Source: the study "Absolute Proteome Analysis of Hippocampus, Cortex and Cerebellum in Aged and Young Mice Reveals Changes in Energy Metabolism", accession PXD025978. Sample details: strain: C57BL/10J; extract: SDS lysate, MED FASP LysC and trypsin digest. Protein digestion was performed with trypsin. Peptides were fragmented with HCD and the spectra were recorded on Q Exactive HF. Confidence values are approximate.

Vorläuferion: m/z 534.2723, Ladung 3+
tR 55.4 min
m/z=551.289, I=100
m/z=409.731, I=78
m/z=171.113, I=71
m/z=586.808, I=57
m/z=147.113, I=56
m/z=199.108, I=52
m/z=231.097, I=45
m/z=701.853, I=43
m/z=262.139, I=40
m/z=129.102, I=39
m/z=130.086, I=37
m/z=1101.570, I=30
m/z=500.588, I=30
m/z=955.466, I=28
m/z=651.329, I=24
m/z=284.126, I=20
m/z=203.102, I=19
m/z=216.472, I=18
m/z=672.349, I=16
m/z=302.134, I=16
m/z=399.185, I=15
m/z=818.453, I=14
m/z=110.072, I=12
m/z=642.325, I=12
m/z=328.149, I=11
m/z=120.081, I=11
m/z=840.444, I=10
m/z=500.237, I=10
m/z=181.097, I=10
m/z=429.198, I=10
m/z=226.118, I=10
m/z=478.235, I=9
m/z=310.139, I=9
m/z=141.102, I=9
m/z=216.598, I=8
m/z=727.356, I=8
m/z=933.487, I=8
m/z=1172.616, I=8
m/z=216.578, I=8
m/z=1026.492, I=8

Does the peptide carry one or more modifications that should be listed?
No, there is none to report.

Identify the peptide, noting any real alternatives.
* TPTEAPADCRALIDK 0.99

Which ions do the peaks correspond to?
y10++ 551.289
y7++ 409.731
a2+ 171.113
y11++ 586.808
y1+ 147.113
b2+ 199.108
int. TE 231.097
y13++ 701.853
y2+ 262.139
y1-H2O+ 129.102
y1-NH3+ 130.086
y10+ 1101.570
y14+++ 500.588
y12++ 651.329
int. PAD 284.126
int. TE-CO 203.102
int. TEA 302.134
int. PTEA 399.185
y7+ 818.453
y12-H2O++ 642.325
int. PTE 328.149
b5+ 500.237
b2-H2O+ 181.097
b4+ 429.198
int. PTE-H2O 310.139
y8+ 933.487
y11+ 1172.616